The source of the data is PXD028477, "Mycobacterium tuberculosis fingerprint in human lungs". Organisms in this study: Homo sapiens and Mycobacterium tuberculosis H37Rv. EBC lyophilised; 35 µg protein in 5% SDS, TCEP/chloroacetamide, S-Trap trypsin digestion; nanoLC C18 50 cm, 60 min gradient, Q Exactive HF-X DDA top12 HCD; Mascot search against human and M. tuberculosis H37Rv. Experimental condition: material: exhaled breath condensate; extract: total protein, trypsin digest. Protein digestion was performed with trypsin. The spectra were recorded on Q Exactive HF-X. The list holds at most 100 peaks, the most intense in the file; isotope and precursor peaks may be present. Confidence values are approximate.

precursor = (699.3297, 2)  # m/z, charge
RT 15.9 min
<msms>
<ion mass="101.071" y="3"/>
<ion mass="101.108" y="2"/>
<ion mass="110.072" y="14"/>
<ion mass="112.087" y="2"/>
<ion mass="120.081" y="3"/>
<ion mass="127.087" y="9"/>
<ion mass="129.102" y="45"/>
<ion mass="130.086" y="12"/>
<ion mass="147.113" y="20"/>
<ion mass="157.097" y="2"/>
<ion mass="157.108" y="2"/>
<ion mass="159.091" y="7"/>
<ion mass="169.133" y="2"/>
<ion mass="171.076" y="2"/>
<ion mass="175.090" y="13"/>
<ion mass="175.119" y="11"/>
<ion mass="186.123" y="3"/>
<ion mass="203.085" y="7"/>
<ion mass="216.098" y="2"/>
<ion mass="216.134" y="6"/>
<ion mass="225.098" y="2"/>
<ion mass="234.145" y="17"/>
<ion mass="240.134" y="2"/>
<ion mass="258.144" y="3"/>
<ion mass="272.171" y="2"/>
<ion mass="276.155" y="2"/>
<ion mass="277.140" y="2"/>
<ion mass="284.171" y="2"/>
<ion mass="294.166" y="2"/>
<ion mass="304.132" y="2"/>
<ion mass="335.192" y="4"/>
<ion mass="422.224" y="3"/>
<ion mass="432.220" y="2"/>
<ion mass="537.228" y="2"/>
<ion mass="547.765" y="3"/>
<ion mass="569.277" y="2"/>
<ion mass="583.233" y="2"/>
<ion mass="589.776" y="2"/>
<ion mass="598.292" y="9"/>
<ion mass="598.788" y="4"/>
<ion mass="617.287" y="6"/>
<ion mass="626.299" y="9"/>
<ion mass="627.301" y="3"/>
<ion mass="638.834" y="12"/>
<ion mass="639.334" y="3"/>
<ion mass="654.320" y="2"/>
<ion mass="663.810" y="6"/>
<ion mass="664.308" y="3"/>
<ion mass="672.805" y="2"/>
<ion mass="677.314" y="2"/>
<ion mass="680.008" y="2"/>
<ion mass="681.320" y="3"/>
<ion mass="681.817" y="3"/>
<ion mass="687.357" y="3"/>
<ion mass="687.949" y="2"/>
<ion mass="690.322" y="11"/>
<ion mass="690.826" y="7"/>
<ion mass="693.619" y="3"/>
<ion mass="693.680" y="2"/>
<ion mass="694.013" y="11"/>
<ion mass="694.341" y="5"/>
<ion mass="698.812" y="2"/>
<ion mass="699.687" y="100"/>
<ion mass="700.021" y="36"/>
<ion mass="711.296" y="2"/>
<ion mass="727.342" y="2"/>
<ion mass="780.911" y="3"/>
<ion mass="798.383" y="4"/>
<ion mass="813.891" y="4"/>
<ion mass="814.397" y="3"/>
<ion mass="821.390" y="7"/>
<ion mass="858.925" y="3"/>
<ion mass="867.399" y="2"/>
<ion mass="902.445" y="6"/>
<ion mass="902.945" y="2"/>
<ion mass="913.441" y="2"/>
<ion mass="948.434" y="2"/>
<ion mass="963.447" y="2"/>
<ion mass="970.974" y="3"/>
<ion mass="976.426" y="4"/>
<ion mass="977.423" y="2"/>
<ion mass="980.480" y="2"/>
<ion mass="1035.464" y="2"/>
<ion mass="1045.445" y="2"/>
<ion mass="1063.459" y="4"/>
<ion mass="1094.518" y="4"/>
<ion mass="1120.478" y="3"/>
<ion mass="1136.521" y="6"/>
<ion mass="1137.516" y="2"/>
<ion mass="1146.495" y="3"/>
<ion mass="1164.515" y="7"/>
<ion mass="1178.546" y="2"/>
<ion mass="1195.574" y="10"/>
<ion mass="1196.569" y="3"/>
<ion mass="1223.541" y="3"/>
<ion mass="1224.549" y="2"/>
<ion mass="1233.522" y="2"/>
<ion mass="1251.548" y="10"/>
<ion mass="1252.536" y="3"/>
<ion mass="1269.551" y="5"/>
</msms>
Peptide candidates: {"AMTNLRQ(deam)C(cam)STSK": "99%"}
Modified residues: deamidation on Q7 and carbamidomethylation on C8; Calculated monoisotopic mass: 1396.6439 Da; Precursor error: +0.7 ppm; Intensity explained: 44%; Bond coverage: 10 of 11; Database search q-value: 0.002; Protein's organism: Bos taurus; Measured neutral mass: 1396.645 Da; Order taken from the database: Q7-C8
Ion assignments:
147.113 y_1
234.145 y_2
335.192 y_3
422.224 y_4
711.296 y_6
867.399 y_7
980.480 y_8
1094.518 y_9
547.765 y_9^2
1195.574 y_10
598.292 y_10^2
663.810 y_11^2
203.085 b_2
304.132 b_3
687.357 b_6
976.426 b_8
1063.459 b_9
1164.515 b_10
1251.548 b_11
129.102 y_1-18
130.086 y_1-17
216.134 y_2-18
963.447 y_8-17
1178.546 y_10-17
589.776 y_10-17^2
798.383 b_7-18
1045.445 b_9-18
1146.495 b_10-18
1233.522 b_11-18
175.090 a_2
948.434 a_8
1035.464 a_9
1136.521 a_10
1223.541 a_11
690.322 parent-18^2
101.108 Imm-K
112.087 Imm-R-17
598.788 y_10^2 iso1
664.308 y_11^2 iso1
690.826 parent-18^2 iso1
977.423 b_8 iso1
1137.516 a_10 iso1
1196.569 y_10 iso1
1224.549 a_11 iso1